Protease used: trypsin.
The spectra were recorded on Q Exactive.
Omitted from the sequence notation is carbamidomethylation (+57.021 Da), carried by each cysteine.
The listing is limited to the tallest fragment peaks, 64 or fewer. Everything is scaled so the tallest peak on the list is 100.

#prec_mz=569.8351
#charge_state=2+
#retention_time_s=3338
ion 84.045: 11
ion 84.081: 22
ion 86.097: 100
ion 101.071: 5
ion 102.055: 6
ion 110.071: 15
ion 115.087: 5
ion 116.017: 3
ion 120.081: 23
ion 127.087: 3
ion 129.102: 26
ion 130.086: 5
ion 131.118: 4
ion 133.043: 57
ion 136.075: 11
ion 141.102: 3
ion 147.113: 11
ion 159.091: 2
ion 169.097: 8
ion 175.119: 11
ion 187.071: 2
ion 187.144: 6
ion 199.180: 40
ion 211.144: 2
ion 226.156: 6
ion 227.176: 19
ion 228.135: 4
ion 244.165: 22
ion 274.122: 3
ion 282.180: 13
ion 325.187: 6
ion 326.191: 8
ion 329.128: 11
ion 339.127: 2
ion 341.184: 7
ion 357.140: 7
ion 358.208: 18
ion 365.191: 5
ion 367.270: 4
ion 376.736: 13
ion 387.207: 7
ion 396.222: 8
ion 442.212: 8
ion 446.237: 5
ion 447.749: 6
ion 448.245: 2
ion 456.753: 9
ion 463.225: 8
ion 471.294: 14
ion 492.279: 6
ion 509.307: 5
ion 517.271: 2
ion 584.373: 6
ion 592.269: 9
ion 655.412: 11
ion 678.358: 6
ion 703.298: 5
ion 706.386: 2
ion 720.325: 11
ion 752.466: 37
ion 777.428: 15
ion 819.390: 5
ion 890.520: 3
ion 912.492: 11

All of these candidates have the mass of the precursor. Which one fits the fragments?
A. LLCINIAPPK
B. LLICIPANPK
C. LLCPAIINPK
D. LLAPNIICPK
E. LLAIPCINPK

Option C: LLCPAIINPK. The number of matched b and y ions is 8 for A, 6 for B, 12 for C, 7 for D and 7 for E.

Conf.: confident
Peak assignments:
immonium K-17: 84.081
immonium L/I: 86.097
y1-18: 129.102
y1-17: 130.086
immonium C(cam): 133.043
int(PA-28): 141.102
y1: 147.113
int(PA): 169.097
a2: 199.180
y2-18: 226.156
b2: 227.176
int(IN): 228.135
y2: 244.165
int(LC): 274.122
int(PAI): 282.180
int(INP): 325.187
int(CPA): 329.128
y3-17: 341.184
y3: 358.208
y7(2+): 376.736
b3: 387.207
int(LCPA): 442.212
y8-17(2+): 448.245
y8(2+): 456.753
y4: 471.294
int(PAIIN): 509.307
y5: 584.373
y6: 655.412
y7: 752.466
y8: 912.492